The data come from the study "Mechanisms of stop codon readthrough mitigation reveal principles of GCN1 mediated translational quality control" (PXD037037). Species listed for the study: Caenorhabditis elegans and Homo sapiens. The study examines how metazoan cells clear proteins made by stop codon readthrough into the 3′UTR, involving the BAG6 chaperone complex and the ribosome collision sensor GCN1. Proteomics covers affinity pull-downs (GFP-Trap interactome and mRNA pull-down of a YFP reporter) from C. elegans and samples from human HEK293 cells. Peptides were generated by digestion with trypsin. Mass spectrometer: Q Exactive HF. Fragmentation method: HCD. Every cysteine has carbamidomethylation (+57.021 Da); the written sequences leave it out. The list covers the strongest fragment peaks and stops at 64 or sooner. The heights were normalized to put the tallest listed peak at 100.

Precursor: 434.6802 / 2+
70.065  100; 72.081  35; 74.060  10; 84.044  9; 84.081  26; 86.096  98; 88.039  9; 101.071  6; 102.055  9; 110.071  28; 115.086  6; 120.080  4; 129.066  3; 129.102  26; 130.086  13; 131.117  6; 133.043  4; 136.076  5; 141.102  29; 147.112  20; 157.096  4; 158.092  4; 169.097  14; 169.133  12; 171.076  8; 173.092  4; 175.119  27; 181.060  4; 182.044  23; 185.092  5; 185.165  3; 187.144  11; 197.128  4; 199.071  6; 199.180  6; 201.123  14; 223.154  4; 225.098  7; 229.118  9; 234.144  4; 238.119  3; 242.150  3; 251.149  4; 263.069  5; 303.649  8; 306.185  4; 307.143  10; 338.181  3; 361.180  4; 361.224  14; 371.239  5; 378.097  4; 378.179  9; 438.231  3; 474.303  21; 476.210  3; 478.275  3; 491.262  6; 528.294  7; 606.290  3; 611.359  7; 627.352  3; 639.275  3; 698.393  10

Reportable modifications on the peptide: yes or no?
Yes, list oxidation on M2.

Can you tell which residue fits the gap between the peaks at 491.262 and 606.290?
That is a gap of 115.028, so it matches aspartate (D) (residue mass 115.027).

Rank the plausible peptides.
#1 DM(ox)DLACK | 0.99

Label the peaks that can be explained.
147.112 -> y1, 307.143 -> y2, 378.179 -> y3, 491.262 -> y4, 606.290 -> y5, 303.649 -> y5++, 263.069 -> b2, 378.097 -> b3, 129.102 -> y1-H2O, 130.086 -> y1-NH3, 199.071 -> b2-CH4SO, 88.039 -> a1, 84.081 -> imm. K-NH3, 86.096 -> imm. L/I, 133.043 -> imm. C(cam)